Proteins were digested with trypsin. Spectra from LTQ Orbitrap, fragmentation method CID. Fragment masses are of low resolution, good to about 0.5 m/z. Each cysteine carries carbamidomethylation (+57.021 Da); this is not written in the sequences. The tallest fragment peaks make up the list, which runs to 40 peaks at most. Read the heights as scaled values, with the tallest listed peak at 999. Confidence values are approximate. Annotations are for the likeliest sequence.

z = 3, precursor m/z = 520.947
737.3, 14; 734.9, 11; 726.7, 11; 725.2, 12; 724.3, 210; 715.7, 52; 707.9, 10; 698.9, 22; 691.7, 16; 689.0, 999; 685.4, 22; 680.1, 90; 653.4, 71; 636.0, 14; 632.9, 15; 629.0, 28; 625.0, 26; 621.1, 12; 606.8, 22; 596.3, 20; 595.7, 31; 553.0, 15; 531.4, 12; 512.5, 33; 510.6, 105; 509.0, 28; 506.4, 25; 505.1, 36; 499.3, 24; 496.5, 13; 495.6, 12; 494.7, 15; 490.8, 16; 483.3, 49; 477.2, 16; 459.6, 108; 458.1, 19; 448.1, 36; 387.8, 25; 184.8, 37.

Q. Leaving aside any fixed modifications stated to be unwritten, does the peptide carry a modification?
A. No, none to report.

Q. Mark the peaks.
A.
595.7,y(10)++
653.4,y(11)++
689.0,y(12)++
459.6,y(12)+++
724.3,y(13)++
184.8,b(2)
629.0,y(5)-NH3
680.1,y(12)-NH3++ or y(12)-H2O++

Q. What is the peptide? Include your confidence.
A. LAADSNSKKEEQIK
Match confidence: secure

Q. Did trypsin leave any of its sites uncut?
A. The count is 2, after K8 and K9.

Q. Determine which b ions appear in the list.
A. b2.

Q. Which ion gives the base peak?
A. m/z 689.0 is assigned as y(12)++, that is, the last 12 residues (ADSNSKKEEQIK), charge 2+.